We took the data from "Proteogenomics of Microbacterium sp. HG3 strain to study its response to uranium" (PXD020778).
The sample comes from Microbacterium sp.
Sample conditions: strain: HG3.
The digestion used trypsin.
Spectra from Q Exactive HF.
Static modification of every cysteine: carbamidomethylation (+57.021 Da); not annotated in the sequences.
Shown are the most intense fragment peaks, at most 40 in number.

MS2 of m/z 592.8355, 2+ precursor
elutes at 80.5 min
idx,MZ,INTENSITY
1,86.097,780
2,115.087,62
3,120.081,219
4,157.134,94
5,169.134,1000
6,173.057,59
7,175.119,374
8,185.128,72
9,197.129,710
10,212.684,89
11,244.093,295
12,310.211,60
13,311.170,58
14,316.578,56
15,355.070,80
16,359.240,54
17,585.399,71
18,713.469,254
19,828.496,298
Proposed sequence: GDALDGALLLAR
How sure: 99%
Mods: none
Theoretical neutral mass: 1183.6561 Da
Precursor error: +0.3 ppm
Cleavages seen: 6 of 11
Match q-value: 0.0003
Ion assignments: 175.119 -> y(1); 359.240 -> y(3); 713.469 -> y(7); 828.496 -> y(8); 173.057 -> b(2); 244.093 -> b(3); 157.134 -> int AL-CO; 185.128 -> int AL; 86.097 -> Imm-L/I